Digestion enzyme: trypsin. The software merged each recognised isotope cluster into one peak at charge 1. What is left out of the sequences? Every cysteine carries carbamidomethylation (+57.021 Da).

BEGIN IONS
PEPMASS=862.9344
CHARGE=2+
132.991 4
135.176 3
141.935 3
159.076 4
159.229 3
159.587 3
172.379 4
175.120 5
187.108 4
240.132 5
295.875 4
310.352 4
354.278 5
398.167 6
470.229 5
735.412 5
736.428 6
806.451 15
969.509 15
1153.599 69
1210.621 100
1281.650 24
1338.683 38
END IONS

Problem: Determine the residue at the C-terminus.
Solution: Arginine, written R.

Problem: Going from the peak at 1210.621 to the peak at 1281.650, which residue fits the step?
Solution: The gap equals 71.029 and corresponds to alanine (A), which has a residue mass of 71.037.

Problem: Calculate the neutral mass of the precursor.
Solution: 1723.854 Da [(m/z − 1.00728) × 2].

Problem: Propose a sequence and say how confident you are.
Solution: VSAEGAGPSYASVLNFR (confident, 99%)

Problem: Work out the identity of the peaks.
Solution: int(SA) 159.076; y1 175.120; b2 187.108; b3-H2O 240.132; y6 735.412; y7 806.451; y8 969.509; y10 1153.599; y11 1210.621; y12 1281.650; y13 1338.683